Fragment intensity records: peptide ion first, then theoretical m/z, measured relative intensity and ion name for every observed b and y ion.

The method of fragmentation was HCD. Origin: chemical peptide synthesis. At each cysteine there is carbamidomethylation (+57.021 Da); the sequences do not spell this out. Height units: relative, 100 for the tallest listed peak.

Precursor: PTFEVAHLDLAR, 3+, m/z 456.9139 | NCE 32
175.119 [38][y(1)] 199.108 [34][b(2)] 246.156 [8][y(2)] 346.176 [5][b(3)] 359.240 [69][y(3)]
362.709 [73][y(6)^2] 391.695 [10][b(7)^2] 398.227 [45][y(7)^2] 447.761 [35][y(8)^2] 474.267 [68][y(4)]
505.751 [3][b(9)^2] 512.283 [29][y(9)^2] 574.287 [7][b(5)] 585.817 [49][y(10)^2] 587.351 [100][y(5)]
636.341 [44][y(11)^2] 645.324 [10][b(6)] 724.410 [83][y(6)] 795.447 [99][y(7)] 894.516 [39][y(8)]
1023.558 [30][y(9)]

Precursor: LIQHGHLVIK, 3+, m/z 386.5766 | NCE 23
147.113 [19][y(1)] 227.175 [21][b(2)] 260.197 [16][y(2)] 333.719 [4][y(6)^2] 343.690 [7][b(6)^2]
355.234 [1][b(3)] 359.265 [7][y(3)] 400.232 [10][b(7)^2] 402.248 [42][y(7)^2] 449.767 [21][b(8)^2]
466.277 [55][y(8)^2] 472.349 [10][y(4)] 506.309 [3][b(9)^2] 522.819 [100][y(9)^2] 609.408 [4][y(5)]
666.430 [21][y(6)] 686.373 [7][b(6)] 799.457 [1][b(7)] 803.489 [15][y(7)] 898.526 [7][b(8)]

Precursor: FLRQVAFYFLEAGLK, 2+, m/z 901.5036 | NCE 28
147.113 [73][y(1)] 260.197 [51][y(2)] 317.218 [88][y(3)] 388.255 [100][y(4)] 417.261 [21][b(3)]
513.282 [25][b(8)^2] 517.298 [53][y(5)] 586.816 [40][b(9)^2] 630.382 [35][y(6)] 643.358 [39][b(10)^2]
707.880 [40][b(11)^2] 715.425 [30][b(6)] 771.909 [35][b(13)^2] 777.451 [30][y(7)] 862.493 [44][b(7)]
940.514 [29][y(8)] 1025.557 [65][b(8)] 1158.619 [38][y(10)] 1172.625 [73][b(9)] 1285.709 [66][b(10)]
1414.752 [94][b(11)] 1485.789 [69][b(12)] 1542.810 [68][b(13)] 1655.894 [63][b(14)]

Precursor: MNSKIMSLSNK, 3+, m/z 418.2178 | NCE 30
147.113 [23][y(1)] 231.112 [3][b(4)^2] 261.156 [31][y(2)] 274.656 [3][y(5)^2] 348.188 [59][y(3)]
460.765 [2][y(8)^2] 461.218 [9][b(4)] 461.272 [25][y(4)] 548.304 [100][y(5)] 574.302 [15][b(5)]
679.344 [38][y(6)] 705.342 [3][b(6)] 792.428 [15][y(7)]

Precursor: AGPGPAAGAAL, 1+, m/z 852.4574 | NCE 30
226.119 [5][b(3)] 283.140 [13][b(4)] 380.193 [25][b(5)] 402.235 [4][y(5)] 451.230 [59][b(6)]
522.267 [73][b(7)] 570.325 [36][y(7)] 579.289 [21][b(8)] 627.346 [7][y(8)] 650.326 [45][b(9)]
721.363 [36][b(10)] 724.399 [100][y(9)] 781.420 [13][y(10)]